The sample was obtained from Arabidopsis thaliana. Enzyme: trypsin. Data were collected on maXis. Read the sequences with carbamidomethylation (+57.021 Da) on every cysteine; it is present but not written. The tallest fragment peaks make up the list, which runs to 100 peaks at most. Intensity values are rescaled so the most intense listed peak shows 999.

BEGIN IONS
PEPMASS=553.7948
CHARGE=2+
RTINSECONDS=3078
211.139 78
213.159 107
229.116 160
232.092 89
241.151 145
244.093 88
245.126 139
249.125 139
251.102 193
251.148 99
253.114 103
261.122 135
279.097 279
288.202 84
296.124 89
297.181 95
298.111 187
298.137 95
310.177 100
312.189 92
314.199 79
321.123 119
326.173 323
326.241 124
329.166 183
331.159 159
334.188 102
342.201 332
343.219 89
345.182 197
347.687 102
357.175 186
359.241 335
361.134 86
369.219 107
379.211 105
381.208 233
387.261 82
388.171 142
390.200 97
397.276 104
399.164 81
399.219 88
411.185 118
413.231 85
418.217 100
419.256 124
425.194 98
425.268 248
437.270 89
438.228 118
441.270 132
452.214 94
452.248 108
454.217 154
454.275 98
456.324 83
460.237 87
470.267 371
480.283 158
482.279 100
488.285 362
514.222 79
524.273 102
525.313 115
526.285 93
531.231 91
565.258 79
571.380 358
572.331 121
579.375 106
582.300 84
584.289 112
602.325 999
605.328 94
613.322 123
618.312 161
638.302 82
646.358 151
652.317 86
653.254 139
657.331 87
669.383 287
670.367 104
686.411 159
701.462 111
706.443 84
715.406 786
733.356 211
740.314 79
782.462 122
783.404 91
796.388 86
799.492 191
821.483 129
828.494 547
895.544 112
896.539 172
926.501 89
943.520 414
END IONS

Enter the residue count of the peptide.
Residues: 9.

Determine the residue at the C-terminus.
Arginine, R.

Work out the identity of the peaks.
a2 251.102
b2 279.097
internal DLL 342.201
internal LNE 357.175
y3 359.241
y4-H2O 470.267
y4 488.285
y5 602.325
y6 715.406
y7 828.494
y8-NH3 926.501
y8 943.520

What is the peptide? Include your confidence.
YDLLNELAR (very strong)

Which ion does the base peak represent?
What appears at m/z 602.325 is y5, namely the last 5 residues (NELAR), charge 1+.

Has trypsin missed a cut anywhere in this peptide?
There are none.

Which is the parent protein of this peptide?
ABC transporter G family member 35 (ABCG35, Q7PC86), residues 277 to 285 (not unique: other genes encoding it, 5).